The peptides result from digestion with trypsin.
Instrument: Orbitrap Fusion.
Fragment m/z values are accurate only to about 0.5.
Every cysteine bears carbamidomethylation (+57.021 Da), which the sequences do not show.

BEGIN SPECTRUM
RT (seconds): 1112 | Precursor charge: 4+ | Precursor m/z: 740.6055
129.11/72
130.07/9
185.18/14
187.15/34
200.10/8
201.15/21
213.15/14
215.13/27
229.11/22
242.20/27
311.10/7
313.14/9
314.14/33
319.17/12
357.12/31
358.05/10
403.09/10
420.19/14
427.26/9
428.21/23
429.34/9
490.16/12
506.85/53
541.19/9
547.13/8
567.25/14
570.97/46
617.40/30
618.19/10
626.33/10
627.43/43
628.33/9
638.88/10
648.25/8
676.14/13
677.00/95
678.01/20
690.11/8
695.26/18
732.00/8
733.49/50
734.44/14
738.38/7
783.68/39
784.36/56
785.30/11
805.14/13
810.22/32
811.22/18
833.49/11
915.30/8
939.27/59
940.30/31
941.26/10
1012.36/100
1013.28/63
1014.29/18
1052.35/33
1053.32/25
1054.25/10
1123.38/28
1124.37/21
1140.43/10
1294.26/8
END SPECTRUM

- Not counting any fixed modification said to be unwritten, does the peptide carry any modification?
  Negative.

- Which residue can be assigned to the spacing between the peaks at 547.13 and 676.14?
  The interval measures 129.01 and matches glutamate (E), residue mass 129.04.

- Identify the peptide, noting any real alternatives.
  DSKDTEESGDDDVTIVLKPGPQTEQQK [near certain]

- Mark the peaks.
  y8+ (915.30), y9+ (1012.36), y9++ (506.85), y10+ (1140.43), y10++ (570.97), y11++ (627.43), y12++ (677.00), y13++ (733.49), y14++ (784.36), y15++ (833.49), y19+++ (690.11), b5+ (547.13), b6+ (676.14), b12+ (1294.26), b23+++ (810.22), y1-H2O+ (129.11), b2-H2O+ (185.18), b3-H2O+ (313.14), b3-NH3+ (314.14), b4-H2O+ (428.21), y3+ or b7++ (403.09), b7+ or y22+++ (805.14), b4-H2O+ isotope (429.34), y9+ isotope (1013.28)

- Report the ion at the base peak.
  m/z 1012.36: y9+, the last 9 residues (PGPQTEQQK), charge 1+.

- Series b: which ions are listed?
  b5, b6, b12 and b23.

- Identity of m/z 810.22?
  The annotation at m/z 810.22 is b23+++, which stands for the first 23 residues (DSKDTEESGDDDVTIVLKPGPQT), charge 3+.

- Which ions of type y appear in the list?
  y8, y9, y10, y11, y12, y13, y14, y15 and y19.